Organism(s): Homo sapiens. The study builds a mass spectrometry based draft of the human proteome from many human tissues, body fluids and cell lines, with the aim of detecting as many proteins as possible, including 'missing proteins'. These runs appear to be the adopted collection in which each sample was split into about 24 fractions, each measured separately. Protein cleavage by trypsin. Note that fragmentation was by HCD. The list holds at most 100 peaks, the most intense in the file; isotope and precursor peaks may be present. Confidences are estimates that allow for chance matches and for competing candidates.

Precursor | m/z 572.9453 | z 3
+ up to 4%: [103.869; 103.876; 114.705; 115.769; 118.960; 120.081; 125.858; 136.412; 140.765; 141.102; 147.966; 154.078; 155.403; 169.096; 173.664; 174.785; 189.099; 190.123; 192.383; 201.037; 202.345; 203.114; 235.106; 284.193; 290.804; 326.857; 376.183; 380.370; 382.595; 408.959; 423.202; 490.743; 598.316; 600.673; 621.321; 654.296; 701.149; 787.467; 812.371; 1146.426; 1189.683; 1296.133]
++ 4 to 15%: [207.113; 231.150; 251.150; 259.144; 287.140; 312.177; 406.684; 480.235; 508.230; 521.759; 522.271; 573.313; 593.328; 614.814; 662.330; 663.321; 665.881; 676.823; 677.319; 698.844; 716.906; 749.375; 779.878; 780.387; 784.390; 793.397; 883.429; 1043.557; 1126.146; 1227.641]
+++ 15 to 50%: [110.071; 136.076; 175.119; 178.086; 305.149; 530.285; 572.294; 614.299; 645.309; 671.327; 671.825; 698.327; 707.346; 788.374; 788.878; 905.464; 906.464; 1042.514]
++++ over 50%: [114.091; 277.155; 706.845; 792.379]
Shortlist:
#1 [Acetyl]-VYANGQHLFDFAHR, probability 99%
Calculated mass: 1715.8168 Da | Precursor mass error: -1.6 ppm | Matched intensity: 69% | Backbone bonds with an ion: 11 of 13 | Protein: Galectin-4 (LGALS4, P56470) | Location: 287-300 | Taxon: Homo sapiens | Measured neutral mass: 1715.814 Da
Peak labels:
* 110.07 = imm. H
* 114.09 = a1+
* 120.08 = imm. F
* 136.08 = imm. Y
* 175.12 = y1+
* 207.11 = internal YA-CO
* 235.11 = internal YA
* 251.15 = internal HL
* 277.16 = a2+
* 287.14 = b2-H2O+
* 305.15 = b2+
* 312.18 = y2+
* 376.18 = b3+
* 406.68 = b7++
* 521.76 = y8++
* 530.29 = y4+
* 614.30 = y10++
* 645.31 = y5+
* 662.33 = y11-H2O++
* 671.33 = y11++
* 671.83 = y11++ isotope
* 698.33 = y12-NH3++
* 706.85 = y12++
* 707.35 = y12++ isotope
* 788.37 = y13++
* 788.88 = y13++ isotope
* 792.38 = y6+
* 812.37 = b7+
* 905.46 = y7+
* 906.46 = y7+ isotope
* 1042.51 = y8+